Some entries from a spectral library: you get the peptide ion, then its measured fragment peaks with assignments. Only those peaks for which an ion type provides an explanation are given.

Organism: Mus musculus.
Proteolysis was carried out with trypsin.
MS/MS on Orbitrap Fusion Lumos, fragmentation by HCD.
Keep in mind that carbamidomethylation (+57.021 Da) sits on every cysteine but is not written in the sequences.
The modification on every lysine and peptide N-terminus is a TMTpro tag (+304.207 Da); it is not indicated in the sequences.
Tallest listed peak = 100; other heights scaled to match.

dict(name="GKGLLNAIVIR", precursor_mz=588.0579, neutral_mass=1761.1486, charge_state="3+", data=[(158.092,11,"y1-NH3"),(175.119,83,"y1"),(271.177,15,"y2-NH3"),(288.203,12,"y2"),(305.215,99,"whole tag"),(362.236,74,"b1"),(426.284,11,"b3(2+)"),(482.826,30,"b4(2+)"),(539.370,20,"b5(2+)"),(571.397,11,"y5"),(596.390,55,"b6(2+)"),(631.909,100,"b7(2+)"),(685.436,19,"y6"),(688.451,53,"b8(2+)"),(737.986,25,"b9(2+)"),(798.523,18,"y7"),(968.627,28,"y9")])
Estimated confidence: 99%